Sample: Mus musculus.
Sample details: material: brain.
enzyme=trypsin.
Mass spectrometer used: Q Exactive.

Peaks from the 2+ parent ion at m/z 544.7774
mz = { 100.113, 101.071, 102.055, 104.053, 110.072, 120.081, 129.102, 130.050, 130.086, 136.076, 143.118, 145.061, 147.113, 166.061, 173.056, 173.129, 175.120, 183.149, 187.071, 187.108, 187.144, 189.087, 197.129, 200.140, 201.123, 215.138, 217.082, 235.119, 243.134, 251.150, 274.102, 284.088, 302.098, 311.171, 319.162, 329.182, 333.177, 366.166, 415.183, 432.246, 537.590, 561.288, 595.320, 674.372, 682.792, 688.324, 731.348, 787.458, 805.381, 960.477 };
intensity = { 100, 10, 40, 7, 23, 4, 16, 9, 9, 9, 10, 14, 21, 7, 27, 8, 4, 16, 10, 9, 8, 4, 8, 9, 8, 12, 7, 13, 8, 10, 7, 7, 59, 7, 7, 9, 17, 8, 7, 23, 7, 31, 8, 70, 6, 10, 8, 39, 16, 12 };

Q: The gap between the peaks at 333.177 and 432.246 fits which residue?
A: That is a gap of 99.069, so it matches valine (V) (residue mass 99.068).

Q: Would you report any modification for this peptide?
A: Nope.

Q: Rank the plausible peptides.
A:
#1 DGEIIEVGEK - 99%

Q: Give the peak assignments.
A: 674.37: y6, 302.10: b3, 102.06: imm E, 787.46: y7, 561.29: y5, 173.06: b2, 432.25: y4, 147.11: y1, 333.18: y3, 129.10: y1-H2O, 145.06: a2, 215.14: internal EI-CO, 187.07: internal GE, 130.09: y1-NH3, 243.13: internal EI, 274.10: a3, 284.09: b3-H2O, 415.18: b4